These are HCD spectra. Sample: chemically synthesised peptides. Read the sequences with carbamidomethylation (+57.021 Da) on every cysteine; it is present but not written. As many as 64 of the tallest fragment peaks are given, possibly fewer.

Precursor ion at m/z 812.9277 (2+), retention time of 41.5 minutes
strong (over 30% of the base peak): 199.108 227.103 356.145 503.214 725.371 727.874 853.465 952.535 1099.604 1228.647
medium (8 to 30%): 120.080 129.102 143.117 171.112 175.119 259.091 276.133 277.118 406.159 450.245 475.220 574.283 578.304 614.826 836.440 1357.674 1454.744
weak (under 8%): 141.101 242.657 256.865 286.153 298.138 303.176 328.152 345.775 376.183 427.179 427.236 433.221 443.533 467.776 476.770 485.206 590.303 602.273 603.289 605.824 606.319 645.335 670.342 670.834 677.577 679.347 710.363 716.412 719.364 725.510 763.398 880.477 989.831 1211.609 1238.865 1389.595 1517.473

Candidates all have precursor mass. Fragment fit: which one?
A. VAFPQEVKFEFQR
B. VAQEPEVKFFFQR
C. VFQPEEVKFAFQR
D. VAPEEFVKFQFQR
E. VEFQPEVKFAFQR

It is D, VAPEEFVKFQFQR. Ion matches (b and y): 8 for A, 7 for B, 4 for C, 17 for D and 5 for E.

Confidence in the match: 0.99
Peak annotations: 120.080 [imm. F], 143.117 [a2], 171.112 [b2], 175.119 [y1], 199.108 [PE-CO internal], 227.103 [PE internal], 259.091 [EE internal], 276.133 [FQ internal], 277.118 [EF internal], 286.153 [y2-NH3], 298.138 [APE internal], 303.176 [y2], 356.145 [PEE internal], 376.183 [EFV internal], 406.159 [EEF internal], 427.179 [APEE internal], 427.236 [y6^2+], 433.221 [y3-NH3], 450.245 [y3], 476.770 [y7^2+], 503.214 [PEEF internal], 578.304 [y4], 605.824 [y9-H2O^2+], 614.826 [y9^2+], 670.342 [y10-H2O^2+], 670.834 [y10-NH3^2+], 679.347 [y10^2+], 719.364 [y11-NH3^2+], 725.371 [y5], 727.874 [y11^2+], 763.398 [y12^2+], 836.440 [y6-NH3], 853.465 [y6], 952.535 [y7], 1099.604 [y8], 1211.609 [y9-NH3], 1228.647 [y9], 1454.744 [y11]